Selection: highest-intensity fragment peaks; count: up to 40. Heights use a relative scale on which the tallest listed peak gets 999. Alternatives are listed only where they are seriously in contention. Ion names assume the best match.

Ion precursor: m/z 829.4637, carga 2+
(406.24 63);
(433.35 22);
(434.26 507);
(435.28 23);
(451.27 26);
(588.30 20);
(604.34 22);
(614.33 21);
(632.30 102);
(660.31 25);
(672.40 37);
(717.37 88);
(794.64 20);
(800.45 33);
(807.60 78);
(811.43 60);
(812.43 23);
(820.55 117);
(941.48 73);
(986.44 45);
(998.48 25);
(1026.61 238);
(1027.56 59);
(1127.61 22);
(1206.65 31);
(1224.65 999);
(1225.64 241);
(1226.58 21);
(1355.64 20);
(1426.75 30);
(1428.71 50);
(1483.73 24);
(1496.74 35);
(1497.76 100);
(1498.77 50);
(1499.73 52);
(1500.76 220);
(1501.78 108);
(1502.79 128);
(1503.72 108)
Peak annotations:
a1	406.24
b1	434.26
b1 M+1	435.28
a3	604.34
b3-H2O	614.33
b3	632.30
y8	660.31
y9	717.37
a5	800.45
b5-NH3	811.43
prec-H2O++	820.55
b6	941.48
b7	998.48
y12	1026.61
y12 M+1	1027.56
y13	1127.61
y14-H2O	1206.65
y14	1224.65
y14 M+1	1225.64
b12	1355.64
b13	1426.75
b14	1483.73
Rank 1: (+304.21)-EPTPVLGSGAAAAGR, almost certain, 99%
Modified residues: a TMTpro tag on the N-terminus
Chemical formula: C65[13C]7H121N19[15N]2O23
Monoisotopic mass: 1656.9120 Da
Cleavages seen: 8 of 14
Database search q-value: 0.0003
Organism: Homo sapiens

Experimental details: Sample: Homo sapiens. Digestion: trypsin. Peptides were fragmented with CID and the spectra were recorded on Q Exactive HF. Expect fragment mass errors of up to 0.5 m/z.